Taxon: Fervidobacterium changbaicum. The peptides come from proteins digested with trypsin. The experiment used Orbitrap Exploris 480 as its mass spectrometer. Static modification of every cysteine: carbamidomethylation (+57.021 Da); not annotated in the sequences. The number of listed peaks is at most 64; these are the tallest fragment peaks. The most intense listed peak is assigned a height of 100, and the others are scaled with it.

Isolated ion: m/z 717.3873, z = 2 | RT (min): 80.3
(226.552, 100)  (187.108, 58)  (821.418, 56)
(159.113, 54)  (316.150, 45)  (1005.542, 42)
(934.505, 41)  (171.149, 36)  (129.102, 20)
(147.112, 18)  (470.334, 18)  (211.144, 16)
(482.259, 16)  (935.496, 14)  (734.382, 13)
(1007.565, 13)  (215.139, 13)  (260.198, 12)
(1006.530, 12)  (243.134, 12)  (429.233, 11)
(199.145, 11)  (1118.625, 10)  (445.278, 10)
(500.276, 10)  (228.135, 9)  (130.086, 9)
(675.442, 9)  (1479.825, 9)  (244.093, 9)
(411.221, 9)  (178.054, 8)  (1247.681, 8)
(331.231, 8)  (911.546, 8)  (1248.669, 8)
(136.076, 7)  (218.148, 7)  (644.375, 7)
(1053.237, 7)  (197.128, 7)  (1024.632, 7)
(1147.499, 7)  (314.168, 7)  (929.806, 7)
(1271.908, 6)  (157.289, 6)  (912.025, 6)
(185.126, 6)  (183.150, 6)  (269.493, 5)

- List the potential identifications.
  SVELAISSMANLAK
Reliability: 0.99

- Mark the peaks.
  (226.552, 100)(?)  (187.108, 58)(b2)  (821.418, 56)(y8)
(159.113, 54)(a2)  (316.150, 45)(b3)  (1005.542, 42)(y10)
(934.505, 41)(y9)  (171.149, 36)(?)  (129.102, 20)(y1-H2O)
(147.112, 18)(y1)  (470.334, 18)(?)  (211.144, 16)(?)
(482.259, 16)(b5-H2O)  (935.496, 14)(?)  (734.382, 13)(y7)
(1007.565, 13)(?)  (215.139, 13)(int(EL-CO))  (260.198, 12)(?)
(1006.530, 12)(?)  (243.134, 12)(int(EL))  (429.233, 11)(b4)
(199.145, 11)(?)  (1118.625, 10)(y11)  (445.278, 10)(y4)
(500.276, 10)(b5)  (228.135, 9)(int(NL))  (130.086, 9)(y1-NH3)
(675.442, 9)(?)  (1479.825, 9)(?)  (244.093, 9)(?)
(411.221, 9)(y8^2)  (178.054, 8)(?)  (1247.681, 8)(y12)
(331.231, 8)(y3)  (911.546, 8)(?)  (1248.669, 8)(?)
(136.076, 7)(?)  (218.148, 7)(y2)  (644.375, 7)(?)
(1053.237, 7)(?)  (197.128, 7)(?)  (1024.632, 7)(?)
(1147.499, 7)(?)  (314.168, 7)(int(ELA))  (929.806, 7)(?)
(1271.908, 6)(?)  (157.289, 6)(?)  (912.025, 6)(?)
(185.126, 6)(?)  (183.150, 6)(?)  (269.493, 5)(?)

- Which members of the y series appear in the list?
  y1, y2, y3, y4, y7, y8, y9, y10, y11 and y12.

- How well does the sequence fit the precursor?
  The m/z calculates to 717.3871, so the error is +0.3 ppm.